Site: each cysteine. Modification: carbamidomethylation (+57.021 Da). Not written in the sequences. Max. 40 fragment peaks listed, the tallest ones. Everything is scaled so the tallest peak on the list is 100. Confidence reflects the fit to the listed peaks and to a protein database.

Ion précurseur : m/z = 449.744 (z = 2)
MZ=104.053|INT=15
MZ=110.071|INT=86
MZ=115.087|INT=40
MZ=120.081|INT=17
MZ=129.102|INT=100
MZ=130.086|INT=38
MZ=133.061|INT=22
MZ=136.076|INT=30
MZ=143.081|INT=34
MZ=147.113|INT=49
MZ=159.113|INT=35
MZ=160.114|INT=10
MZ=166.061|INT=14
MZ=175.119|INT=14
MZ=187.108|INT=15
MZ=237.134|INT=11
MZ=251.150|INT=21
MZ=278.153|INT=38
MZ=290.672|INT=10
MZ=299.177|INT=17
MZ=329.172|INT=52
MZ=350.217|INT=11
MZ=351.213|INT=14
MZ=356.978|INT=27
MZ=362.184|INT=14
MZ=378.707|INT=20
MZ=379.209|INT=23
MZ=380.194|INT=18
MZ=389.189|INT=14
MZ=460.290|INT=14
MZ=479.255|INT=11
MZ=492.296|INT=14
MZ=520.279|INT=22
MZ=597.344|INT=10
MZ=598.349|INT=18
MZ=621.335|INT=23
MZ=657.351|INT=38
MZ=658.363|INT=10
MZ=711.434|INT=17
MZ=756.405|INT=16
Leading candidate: AAVHIEMK
Match confidence: 99%
Mods: none
Molecular formula: C39H67N11O11S
Calculated mass: 897.4742 Da
Explained intensity: 67%
Bond coverage: 6 of 7
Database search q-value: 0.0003
Neutral mass: 897.473 Da
Interpreted peaks: y1 = 147.113 | y2 = 278.153 | y4 = 520.279 | y5(2+) = 329.172 | y6 = 756.405 | y6(2+) = 378.707 | b2 = 143.081 | b4 = 379.209 | b5 = 492.296 | b6 = 621.335 | y1-18 = 129.102 | y1-17 = 130.086 | y3-18 = 389.189 | a2 = 115.087 | a4 = 351.213 | int. VH = 237.134 | int. HI = 251.150 | int. VHI = 350.217 | int. HIE-18 = 362.184 | int. HIE = 380.194 | immonium M = 104.053 | immonium H = 110.071

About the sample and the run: BioID proximity labelling in gametocytes, streptavidin enrichment of biotinylated proteins, then LC-MS/MS proteomics. The sample: organism: Plasmodium falciparum. Protein cleavage by trypsin. Tandem mass spectra were obtained by HCD.